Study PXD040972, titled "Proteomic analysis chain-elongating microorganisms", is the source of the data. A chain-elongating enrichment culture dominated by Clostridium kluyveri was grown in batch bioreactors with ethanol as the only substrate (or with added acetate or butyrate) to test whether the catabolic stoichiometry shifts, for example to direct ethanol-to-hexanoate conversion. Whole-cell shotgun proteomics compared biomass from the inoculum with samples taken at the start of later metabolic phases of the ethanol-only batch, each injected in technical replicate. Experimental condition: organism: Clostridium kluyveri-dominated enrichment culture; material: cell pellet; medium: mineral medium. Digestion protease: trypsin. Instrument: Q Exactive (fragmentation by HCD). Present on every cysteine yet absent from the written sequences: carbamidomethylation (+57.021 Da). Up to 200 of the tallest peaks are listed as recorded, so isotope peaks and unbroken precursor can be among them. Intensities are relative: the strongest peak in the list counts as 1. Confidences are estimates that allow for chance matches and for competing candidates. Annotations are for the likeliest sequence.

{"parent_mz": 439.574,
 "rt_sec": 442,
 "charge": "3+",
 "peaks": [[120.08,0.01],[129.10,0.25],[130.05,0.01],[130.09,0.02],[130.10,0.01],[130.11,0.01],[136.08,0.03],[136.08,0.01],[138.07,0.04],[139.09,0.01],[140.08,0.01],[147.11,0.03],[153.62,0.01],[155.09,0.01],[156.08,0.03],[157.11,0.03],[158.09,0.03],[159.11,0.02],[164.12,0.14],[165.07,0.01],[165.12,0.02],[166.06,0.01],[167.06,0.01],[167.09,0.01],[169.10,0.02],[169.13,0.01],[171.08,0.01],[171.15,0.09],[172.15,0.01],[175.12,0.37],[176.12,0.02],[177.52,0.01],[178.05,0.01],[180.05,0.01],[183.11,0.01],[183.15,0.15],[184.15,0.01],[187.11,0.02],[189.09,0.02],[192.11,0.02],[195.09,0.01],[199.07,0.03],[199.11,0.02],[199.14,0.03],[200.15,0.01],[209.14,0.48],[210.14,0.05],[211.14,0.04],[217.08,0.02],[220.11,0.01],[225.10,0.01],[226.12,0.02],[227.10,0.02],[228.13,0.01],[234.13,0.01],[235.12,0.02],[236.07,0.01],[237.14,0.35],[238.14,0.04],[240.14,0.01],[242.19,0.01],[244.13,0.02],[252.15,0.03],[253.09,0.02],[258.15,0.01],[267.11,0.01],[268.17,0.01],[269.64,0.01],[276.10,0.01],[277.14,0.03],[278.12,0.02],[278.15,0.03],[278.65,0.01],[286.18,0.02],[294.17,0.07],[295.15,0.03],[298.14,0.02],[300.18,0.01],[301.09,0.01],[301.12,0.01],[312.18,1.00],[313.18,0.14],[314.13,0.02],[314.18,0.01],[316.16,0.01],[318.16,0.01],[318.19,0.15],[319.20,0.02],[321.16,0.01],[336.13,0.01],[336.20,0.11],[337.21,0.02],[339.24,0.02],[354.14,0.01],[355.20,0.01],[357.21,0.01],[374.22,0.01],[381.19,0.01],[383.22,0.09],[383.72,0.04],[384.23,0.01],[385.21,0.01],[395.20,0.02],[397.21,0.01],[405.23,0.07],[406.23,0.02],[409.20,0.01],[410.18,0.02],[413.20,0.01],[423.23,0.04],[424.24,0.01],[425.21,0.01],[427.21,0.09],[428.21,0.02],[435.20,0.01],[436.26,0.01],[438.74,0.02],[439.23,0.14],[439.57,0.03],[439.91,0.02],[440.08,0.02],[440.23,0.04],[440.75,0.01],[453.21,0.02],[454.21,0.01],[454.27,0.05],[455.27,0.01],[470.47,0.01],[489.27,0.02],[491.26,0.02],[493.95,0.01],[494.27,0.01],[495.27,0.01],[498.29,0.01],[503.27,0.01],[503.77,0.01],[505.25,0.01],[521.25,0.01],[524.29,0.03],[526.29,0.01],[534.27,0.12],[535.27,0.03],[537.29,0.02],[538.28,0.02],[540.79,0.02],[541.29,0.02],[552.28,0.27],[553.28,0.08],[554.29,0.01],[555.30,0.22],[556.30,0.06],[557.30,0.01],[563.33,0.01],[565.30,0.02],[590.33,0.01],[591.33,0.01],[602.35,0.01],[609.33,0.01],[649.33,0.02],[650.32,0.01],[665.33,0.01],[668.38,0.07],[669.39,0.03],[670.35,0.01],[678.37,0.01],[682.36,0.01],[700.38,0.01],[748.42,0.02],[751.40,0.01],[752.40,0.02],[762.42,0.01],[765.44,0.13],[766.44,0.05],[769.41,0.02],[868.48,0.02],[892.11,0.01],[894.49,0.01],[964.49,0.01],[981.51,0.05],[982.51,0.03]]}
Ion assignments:
* 312.18 = y2
* 209.14 = a2
* 175.12 = y1
* 237.14 = b2
* 552.28 = b5
* 555.30 = y4
* 183.15 = internal PI-CO
* 318.19 = b3-H2O
* 313.18 = y2 isotope
* 765.44 = y6
* 534.27 = b5-H2O
* 336.20 = b3
* 427.21 = y3
* 171.15 = internal VV-CO
* 383.22 = y6++
* 553.28 = b5 isotope
* 294.17 = y2-H2O
* 405.23 = b4-H2O
* 668.38 = y5
* 556.30 = y4 isotope
* 981.51 = y8
* 454.27 = internal PIKD
* 210.14 = a2 isotope
* 766.44 = y6 isotope
* 423.23 = b4
* 211.14 = internal PI
* 238.14 = b2 isotope
* 383.72 = y6++ isotope
* 535.27 = b5-H2O isotope
* 157.11 = y1-H2O
* 199.14 = internal VV
* 295.15 = y2-NH3
* 158.09 = y1-NH3
* 439.57 = parent+++
* 524.29 = a5
* 669.39 = y5 isotope
* 199.07 = internal SE-H2O
* 278.15 = y4++
* 982.51 = y8 isotope
* 319.20 = b3-H2O isotope
* 537.29 = y4-H2O
* 428.21 = y3 isotope
* 169.10 = internal VS-H2O
* 314.13 = internal SEP
* 538.28 = y4-NH3
* 337.21 = b3 isotope
* 227.10 = internal EP
* 189.09 = internal SE-CO
* 253.09 = internal DH
* 339.24 = internal PIK
* 748.42 = y6-NH3
* 491.26 = y8++
* 176.12 = y1 isotope
* 439.91 = parent+++ isotope
* 410.18 = y3-NH3
* 406.23 = b4-H2O isotope
* 244.13 = internal KD
* 649.33 = b6
* 199.11 = internal EP-CO
* 217.08 = internal SE
* 159.11 = internal VS-CO
* 541.29 = y9++ isotope
* 540.79 = y9++
* 187.11 = internal VS
* 286.18 = internal VVS
* 269.64 = y4-NH3++
* 455.27 = internal PIKD isotope
* 554.29 = b5 2nd isotope
* 762.42 = b7
* 268.17 = internal VVS-H2O
* 314.18 = y2 2nd isotope
* 381.19 = internal KDH
* 494.27 = b9-H2O++
* 413.20 = internal VSEP
* 184.15 = internal PI-CO isotope
* 316.16 = b6-H2O++
* 424.24 = b4 isotope
* 242.19 = internal IK
* 503.27 = b9++
* 590.33 = y10++
* 374.22 = y6-H2O++
* 964.49 = y8-NH3
* 503.77 = b9++ isotope
* 172.15 = internal VV-CO isotope
* 278.65 = y4++ isotope
* 384.23 = y6++ 2nd isotope
* 357.21 = internal IKD
* 225.10 = internal DH-CO
* 409.20 = y3-H2O
* 200.15 = internal VV isotope
Possible identities:
  HVVSEPIKDHR (99%)
Modified residues: none
Chemical formula: C57H93N19O17
Calculated mass: 1315.6997 Da
Intensity explained: 77%
Cleavages seen: 10 of 10
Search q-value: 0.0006
Measured neutral mass: 1315.700 Da